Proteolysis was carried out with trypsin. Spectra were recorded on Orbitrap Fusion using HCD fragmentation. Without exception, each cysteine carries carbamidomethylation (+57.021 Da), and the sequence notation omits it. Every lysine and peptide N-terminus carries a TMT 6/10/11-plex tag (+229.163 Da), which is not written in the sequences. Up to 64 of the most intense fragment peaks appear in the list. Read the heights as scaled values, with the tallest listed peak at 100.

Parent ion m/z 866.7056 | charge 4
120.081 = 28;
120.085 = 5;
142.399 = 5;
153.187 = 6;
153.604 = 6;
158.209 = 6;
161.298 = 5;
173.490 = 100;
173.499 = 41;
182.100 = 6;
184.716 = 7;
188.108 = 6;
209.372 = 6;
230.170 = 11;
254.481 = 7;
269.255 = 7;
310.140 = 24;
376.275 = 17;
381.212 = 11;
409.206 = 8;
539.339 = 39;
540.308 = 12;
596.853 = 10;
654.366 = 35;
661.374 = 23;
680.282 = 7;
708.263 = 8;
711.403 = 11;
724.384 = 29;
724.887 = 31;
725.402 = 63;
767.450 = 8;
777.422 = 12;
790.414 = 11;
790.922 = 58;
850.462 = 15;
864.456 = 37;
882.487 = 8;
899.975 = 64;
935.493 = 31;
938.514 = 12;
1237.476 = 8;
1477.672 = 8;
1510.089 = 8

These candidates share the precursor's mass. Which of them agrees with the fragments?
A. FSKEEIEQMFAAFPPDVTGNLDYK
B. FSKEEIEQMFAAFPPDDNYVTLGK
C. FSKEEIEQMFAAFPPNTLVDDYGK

Candidate A.

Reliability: almost certain, 99%
Peaks accounted for:
  376.28 y1+
  539.34 y2+
  654.37 y3+
  767.45 y4+
  938.51 y6+
  724.38 y11++
  540.31 b5++
  596.85 b6++
  661.37 b7++
  725.40 b8++
  790.92 b9++
  864.46 b10++
  899.98 b11++
  935.49 b12++
  310.14 PPD internal
  409.21 PPDV internal
  120.08 Imm-F
  230.17 intact tag
  724.89 y11++ iso1